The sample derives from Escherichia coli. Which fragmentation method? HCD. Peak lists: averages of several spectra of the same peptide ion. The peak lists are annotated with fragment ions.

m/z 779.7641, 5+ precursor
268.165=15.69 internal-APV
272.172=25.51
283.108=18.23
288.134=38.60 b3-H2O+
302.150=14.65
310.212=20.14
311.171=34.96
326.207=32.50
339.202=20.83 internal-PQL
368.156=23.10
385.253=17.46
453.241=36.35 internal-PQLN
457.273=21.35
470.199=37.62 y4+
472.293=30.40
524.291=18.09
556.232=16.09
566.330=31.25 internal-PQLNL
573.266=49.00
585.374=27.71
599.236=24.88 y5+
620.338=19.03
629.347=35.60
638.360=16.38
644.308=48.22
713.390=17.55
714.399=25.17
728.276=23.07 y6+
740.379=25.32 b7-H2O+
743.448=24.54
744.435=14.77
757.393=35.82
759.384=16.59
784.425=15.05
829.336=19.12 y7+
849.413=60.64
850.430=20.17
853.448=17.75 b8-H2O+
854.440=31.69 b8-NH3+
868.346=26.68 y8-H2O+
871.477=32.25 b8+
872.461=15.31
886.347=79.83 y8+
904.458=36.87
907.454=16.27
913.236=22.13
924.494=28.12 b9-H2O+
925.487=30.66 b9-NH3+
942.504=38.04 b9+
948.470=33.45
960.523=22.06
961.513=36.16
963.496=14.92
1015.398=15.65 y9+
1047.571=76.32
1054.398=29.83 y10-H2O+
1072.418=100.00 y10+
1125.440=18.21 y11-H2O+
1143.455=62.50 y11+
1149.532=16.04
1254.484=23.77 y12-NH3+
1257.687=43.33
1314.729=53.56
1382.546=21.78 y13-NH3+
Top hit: GTFPQLNLAPVN(+0.98)FDALFMNYLQQQAGEGTEEHQDA, 0.70; else GTFPQLNLAPVNFDALFMN(+0.98)YLQQQAGEGTEEHQDA, 0.20
The site of the modification is ambiguous.